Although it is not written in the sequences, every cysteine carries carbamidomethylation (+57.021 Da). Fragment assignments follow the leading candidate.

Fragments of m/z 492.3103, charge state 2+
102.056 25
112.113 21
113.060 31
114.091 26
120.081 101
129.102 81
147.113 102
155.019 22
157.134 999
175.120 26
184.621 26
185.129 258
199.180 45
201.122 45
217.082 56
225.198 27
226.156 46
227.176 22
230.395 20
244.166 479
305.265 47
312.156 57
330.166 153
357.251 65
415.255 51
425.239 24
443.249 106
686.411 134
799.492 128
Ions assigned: 147.11: y1 +K | 244.17: y2 +P | 357.25: y3 +L | 686.41: y6 +SEI | 799.49: y7 +L | 185.13: b2 +AI | 129.10: y1-H2O | 226.16: y2-H2O | 157.13: a2 | 199.18: internal IL-CO | 201.12: internal LS | 217.08: internal SE | 227.18: internal IL | 312.16: internal LSE-H2O | 330.17: internal LSE | 443.25: internal ILSE | 102.06: imm. E
Likeliest peptide: AILSEILPK
Estimated confidence: confident, 99%
Calculated mass: 982.6063 Da | Precursor mass error: -0.2 ppm | Matched intensity: 87% | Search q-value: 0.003 | Source protein: DNA-directed RNA polymerase subunit beta' (rpoC, Q0K607) | Position in protein: 583-591 | Organism: Cupriavidus necator | Observed mass: 982.606 Da | Stretches of unproven order: A1-I2, S4-I6

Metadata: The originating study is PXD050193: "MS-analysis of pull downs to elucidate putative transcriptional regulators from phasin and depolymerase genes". Organism of origin: Cupriavidus necator H16. Sample details: strain: Re2058/pCB113 (derived from H16); material: promoter pull-down eluate from crude protein extract; medium: mineral salts medium with canola oil and urea; treatment: promoter DNA pull-down. Proteins were proteolysed with trypsin. What were the spectra measured on? Q Exactive HF. Processing: isotope clusters collapsed and converted to charge 1; other peaks left as measured.